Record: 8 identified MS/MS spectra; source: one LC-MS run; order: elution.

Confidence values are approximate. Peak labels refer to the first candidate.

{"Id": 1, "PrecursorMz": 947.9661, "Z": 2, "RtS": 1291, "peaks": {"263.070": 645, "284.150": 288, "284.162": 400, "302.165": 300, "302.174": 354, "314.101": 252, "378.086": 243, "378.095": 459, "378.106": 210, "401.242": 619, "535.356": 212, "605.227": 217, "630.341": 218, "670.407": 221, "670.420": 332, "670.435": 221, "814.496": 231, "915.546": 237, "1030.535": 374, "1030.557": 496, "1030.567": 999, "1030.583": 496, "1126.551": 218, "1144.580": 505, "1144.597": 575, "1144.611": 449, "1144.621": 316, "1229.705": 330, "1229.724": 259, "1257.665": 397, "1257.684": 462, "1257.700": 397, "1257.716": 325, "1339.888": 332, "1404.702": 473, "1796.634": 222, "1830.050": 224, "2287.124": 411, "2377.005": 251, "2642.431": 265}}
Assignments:
  284.16 b3-H2O
  302.17 b3
  378.10 int M(ox)DD
  401.24 b4
  670.42 b6
  814.50 b8
  915.55 b9
  1030.56 b10
  1126.55 b11-H2O
  1144.60 b11
  1229.71 a12
  1257.68 b12
  1404.70 b13
Suggested sequence: STIVLRGSTDNLM(ox)DDIE [99%]
Molecular formula: C77H131N21O32S | Precursor mass error: +9.8 ppm | Cleavages seen: 9 of 16 | From protein: T-complex protein 1 subunit theta (CCT8, P50990) | Residues: 373-389 | Taxon: Homo sapiens

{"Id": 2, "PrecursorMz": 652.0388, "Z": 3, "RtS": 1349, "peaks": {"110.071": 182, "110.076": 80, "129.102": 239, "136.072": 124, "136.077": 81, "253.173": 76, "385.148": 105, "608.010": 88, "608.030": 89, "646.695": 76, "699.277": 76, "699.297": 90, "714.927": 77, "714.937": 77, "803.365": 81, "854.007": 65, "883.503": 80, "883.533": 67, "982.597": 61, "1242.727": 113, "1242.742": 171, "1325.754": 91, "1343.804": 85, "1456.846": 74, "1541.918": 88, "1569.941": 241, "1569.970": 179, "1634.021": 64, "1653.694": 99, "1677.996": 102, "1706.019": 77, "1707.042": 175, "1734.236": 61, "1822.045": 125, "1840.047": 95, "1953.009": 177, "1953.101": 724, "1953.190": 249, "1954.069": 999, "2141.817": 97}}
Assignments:
  110.07 immonium H
  253.17 b2-NH3
  385.15 y3
  854.01 b14 2+
  883.50 b7-NH3
  982.60 b8-NH3
  1242.73 b10
  1325.75 b11-H2O
  1343.80 b11
  1456.85 b12
  1569.94 b13
  1707.04 b14
  1822.05 b15
  1954.07 p
Suggested sequence: IRLVFRDVKDTILHDN [90%]
Molecular formula: C87H144N26O25 | Precursor mass error: +7.7 ppm | Cleavages seen: 6 of 15 | From protein: Guanine nucleotide-binding protein subunit alpha-13 (GNA13, Q14344) | Residues: 355-370 | Taxon: Homo sapiens

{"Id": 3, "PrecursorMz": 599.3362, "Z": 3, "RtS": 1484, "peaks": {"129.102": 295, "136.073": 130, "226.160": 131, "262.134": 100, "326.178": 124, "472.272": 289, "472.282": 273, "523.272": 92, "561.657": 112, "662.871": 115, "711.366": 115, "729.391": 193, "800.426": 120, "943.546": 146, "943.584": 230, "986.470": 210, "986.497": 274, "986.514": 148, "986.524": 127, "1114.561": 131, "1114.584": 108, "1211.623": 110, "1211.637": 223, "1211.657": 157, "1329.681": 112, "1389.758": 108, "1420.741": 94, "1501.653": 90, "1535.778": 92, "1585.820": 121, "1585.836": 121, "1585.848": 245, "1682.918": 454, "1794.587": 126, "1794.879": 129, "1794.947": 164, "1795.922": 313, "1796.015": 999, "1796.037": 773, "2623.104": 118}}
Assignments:
  129.10 y1-H2O
  262.13 y2
  472.27 y4
  662.87 b11 2+
  711.37 b12 2+
  729.39 y12 2+
  1585.85 y13
  1682.92 y14
Suggested sequence: IPKWLQRGVMDPLDK [90%]
Molecular formula: C82H134N22O21S | Precursor mass error: +3.0 ppm | Cleavages seen: 6 of 14 | From protein: Bridge-like lipid transfer protein family member 1 (BLTP1, Q2LD37) | Residues: 4964-4978 | Taxon: Homo sapiens

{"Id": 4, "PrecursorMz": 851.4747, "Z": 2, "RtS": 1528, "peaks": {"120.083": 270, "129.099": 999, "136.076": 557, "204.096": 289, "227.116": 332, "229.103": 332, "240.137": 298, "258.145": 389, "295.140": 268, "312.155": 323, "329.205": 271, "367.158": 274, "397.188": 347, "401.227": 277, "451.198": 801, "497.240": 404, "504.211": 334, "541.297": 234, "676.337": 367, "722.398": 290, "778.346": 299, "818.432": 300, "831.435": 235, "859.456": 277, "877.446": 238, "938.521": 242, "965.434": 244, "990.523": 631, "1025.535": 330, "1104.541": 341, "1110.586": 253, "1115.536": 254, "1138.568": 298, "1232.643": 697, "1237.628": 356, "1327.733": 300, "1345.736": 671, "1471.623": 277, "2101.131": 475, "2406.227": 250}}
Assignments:
  240.14 b3-H2O
  258.15 b3
  859.46 y8
  990.52 y9
  1104.54 y10
  1232.64 y11
  1327.73 b12
  1345.74 y12
Suggested sequence: SIGVLKNMSQRIGGEL [90%]
Molecular formula: C72H128N22O23S | Precursor mass error: +6.2 ppm | Cleavages seen: 7 of 15 | From protein: Syntaxin-6 (STX6, O43752) | Residues: 179-194 | Taxon: Homo sapiens

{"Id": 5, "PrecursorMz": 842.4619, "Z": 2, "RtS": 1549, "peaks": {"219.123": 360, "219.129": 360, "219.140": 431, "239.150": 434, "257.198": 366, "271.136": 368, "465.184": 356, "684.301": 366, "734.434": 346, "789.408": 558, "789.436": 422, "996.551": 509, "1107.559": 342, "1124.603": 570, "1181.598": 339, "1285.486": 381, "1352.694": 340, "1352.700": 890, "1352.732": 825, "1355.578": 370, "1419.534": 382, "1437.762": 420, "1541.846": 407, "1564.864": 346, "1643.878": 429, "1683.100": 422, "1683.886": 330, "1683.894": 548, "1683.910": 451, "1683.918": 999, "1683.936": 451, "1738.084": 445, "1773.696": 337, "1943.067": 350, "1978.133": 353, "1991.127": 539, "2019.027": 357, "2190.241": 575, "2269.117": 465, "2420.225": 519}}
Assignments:
  219.13 y2
  734.43 b7
  996.55 b9
  1107.56 b10-NH3
  1124.60 b10
  1352.69 b12
  1564.86 b14
  1683.92 p
Suggested sequence: LAKHNAVFDQLDLVT [90%]
Molecular formula: C76H122N20O23 | Precursor mass error: +6.0 ppm | Cleavages seen: 6 of 14 | From protein: Peripheral plasma membrane protein CASK (CASK, O14936) | Residues: 713-727 | Taxon: Homo sapiens

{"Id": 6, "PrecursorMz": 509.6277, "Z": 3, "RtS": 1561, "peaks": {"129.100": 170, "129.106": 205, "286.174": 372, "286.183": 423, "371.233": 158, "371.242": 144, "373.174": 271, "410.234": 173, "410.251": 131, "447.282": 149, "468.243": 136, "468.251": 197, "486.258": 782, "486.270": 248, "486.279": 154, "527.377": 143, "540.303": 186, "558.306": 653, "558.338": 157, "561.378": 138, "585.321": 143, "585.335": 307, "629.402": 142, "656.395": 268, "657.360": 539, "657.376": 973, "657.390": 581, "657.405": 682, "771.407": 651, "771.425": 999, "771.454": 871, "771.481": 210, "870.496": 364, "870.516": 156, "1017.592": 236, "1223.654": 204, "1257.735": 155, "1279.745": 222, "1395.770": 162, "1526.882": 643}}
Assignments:
  286.17 y3
  371.23 int EKL
  373.17 int DEK
  486.26 int DEKL
  540.30 b5-H2O
  558.31 b5
  656.40 y6
  657.38 b6
  771.43 y7
  870.50 y8
  1395.77 b13
  1526.88 p
Suggested sequence: GKIMQVVDEKLPGL [90%]
Molecular formula: C68H119N17O20S | Precursor mass error: +4.9 ppm | Cleavages seen: 6 of 13 | From protein: Acid ceramidase (ASAH1, Q13510) | Residues: 91-104 | Taxon: Homo sapiens

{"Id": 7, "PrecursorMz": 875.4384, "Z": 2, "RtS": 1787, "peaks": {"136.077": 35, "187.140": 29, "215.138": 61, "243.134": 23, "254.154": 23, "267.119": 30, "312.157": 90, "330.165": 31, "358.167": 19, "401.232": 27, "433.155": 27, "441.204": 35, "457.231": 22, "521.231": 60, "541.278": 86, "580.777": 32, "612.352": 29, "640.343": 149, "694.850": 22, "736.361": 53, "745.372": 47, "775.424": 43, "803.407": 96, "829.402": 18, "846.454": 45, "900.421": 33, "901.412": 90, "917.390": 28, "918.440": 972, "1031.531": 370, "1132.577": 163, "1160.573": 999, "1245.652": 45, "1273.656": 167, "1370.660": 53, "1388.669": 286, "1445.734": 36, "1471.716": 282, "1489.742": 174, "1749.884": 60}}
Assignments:
  136.08 immonium Y
  215.14 int TL
  243.13 y2-H2O
  254.15 b2
  312.16 int IDT-H2O
  330.17 int IDT
  358.17 int DIE
  521.23 int YDIE
  541.28 b5
  580.78 b10 2+
  612.35 a6
  640.34 b6
  694.85 b12 2+
  736.36 b13-H2O 2+
  745.37 b13 2+
  775.42 a7
  803.41 b7
  900.42 b8-H2O
  901.41 b8-NH3
  918.44 b8
  1031.53 b9
  1132.58 a10
  1160.57 b10
  1245.65 a11
  1273.66 b11
  1370.66 b12-H2O
  1388.67 b12
  1471.72 b13-H2O
  1489.74 b13
  1749.88 p
Suggested sequence: RPTGEVYDIEIDTLE [99%]
Molecular formula: C76H120N18O29 | Precursor mass error: +8.8 ppm | Cleavages seen: 10 of 14 | From protein: Alpha-2-HS-glycoprotein (AHSG, P12763) | Residues: 72-86 | Taxon: Bos taurus

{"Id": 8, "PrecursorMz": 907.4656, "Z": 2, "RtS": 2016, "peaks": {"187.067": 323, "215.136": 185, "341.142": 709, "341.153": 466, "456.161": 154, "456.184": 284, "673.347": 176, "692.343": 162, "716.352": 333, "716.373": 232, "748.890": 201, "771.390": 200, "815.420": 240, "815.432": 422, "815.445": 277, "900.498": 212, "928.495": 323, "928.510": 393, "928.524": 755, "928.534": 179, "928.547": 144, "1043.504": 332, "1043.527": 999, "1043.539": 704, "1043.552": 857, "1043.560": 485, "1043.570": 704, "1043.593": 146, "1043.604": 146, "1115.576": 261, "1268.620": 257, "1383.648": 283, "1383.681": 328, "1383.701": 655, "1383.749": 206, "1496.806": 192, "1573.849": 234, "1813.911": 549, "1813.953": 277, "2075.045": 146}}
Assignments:
  187.07 y2-H2O
  341.14 int DPQ
  692.34 b12 2+
  716.35 b6
  748.89 b13 2+
  771.39 y7
  815.42 b7
  928.51 b8
  1043.54 b9
  1268.62 b11
  1383.68 b12
  1813.91 p
Suggested sequence: SIRETEVIDPQDLLEG [90%]
Molecular formula: C77H128N20O30 | Precursor mass error: +3.4 ppm | Cleavages seen: 7 of 15 | From protein: Syndecan-4 (SDC4, P31431) | Residues: 20-35 | Taxon: Homo sapiens

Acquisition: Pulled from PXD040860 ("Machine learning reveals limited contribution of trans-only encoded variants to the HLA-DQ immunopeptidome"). The sample is from Homo sapiens. Sample conditions: run type: fraction series; strain: IHW09063; material: HLA-homozygous B lymphoblastoid cells; medium: RPMI with 15% fetal bovine serum and sodium pyruvate; extract: HLA-DQ-bound peptides (SPVL3 antibody affinity eluate); fraction: RP-HPLC fraction 23. Protease: none. Tandem mass spectra were obtained on TripleTOF 5600.